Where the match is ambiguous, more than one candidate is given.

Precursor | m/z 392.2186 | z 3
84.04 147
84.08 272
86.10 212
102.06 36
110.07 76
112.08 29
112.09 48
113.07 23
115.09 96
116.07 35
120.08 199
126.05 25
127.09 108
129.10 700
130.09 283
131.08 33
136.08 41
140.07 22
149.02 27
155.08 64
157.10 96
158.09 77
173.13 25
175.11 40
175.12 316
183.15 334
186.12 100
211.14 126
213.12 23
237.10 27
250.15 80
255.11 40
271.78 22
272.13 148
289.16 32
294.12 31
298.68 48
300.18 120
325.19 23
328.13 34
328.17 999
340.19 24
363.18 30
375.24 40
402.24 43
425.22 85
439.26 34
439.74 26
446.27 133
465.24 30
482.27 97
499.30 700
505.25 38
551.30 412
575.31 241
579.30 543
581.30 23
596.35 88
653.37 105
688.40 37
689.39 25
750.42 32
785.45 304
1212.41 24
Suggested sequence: [+57.0215]-RGGPPGPPINR
Reliability: moderate, 70%
Measured neutral mass: 1173.634 Da
Explained peaks:
84.04 147 unassigned
84.08 272 unassigned
86.10 212 Imm-L/I
102.06 36 unassigned
110.07 76 unassigned
112.08 29 unassigned
112.09 48 Imm-R-NH3
113.07 23 unassigned
115.09 96 unassigned
116.07 35 unassigned
120.08 199 unassigned
126.05 25 unassigned
127.09 108 int GP-CO
129.10 700 unassigned
130.09 283 unassigned
131.08 33 unassigned
136.08 41 unassigned
140.07 22 unassigned
149.02 27 unassigned
155.08 64 int GP
157.10 96 unassigned
158.09 77 y1-NH3
173.13 25 unassigned
175.11 40 unassigned
175.12 316 y1
183.15 334 int PI-CO
186.12 100 unassigned
211.14 126 int PI
213.12 23 b4²⁺
237.10 27 unassigned
250.15 80 y4²⁺
255.11 40 unassigned
271.78 22 unassigned
272.13 148 y2-NH3
289.16 32 y2
294.12 31 unassigned
298.68 48 y5²⁺
300.18 120 a3
325.19 23 int PIN
328.13 34 unassigned
328.17 999 b3
340.19 24 unassigned
363.18 30 unassigned
375.24 40 unassigned
402.24 43 y3
425.22 85 b4
439.26 34 unassigned
439.74 26 unassigned
446.27 133 unassigned
465.24 30 unassigned
482.27 97 y4-NH3
499.30 700 y4
505.25 38 b5-NH3
551.30 412 a6
575.31 241 unassigned
579.30 543 b6
581.30 23 unassigned
596.35 88 y5
653.37 105 y6
688.40 37 unassigned
689.39 25 unassigned
750.42 32 y7
785.45 304 unassigned
1212.41 24 unassigned

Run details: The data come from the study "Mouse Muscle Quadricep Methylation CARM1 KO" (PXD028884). The sample derives from Mus musculus. The study asks how loss of the arginine methyltransferase CARM1 in skeletal muscle changes the protein arginine methylome. Quadriceps muscle from mice with a muscle-specific CARM1 knockout and from controls was digested, and methyl peptides were enriched by high pH strong cation exchange and by immunoaffinity purification for monomethyl, asymmetric dimethyl and symmetric dimethyl arginine. Sample details: material: quadriceps muscle; genotype: CARM1 muscle knockout; extract: monomethyl arginine immunoaffinity enrichment. The digestion used trypsin. Instrument = Q Exactive HF; fragmentation = HCD.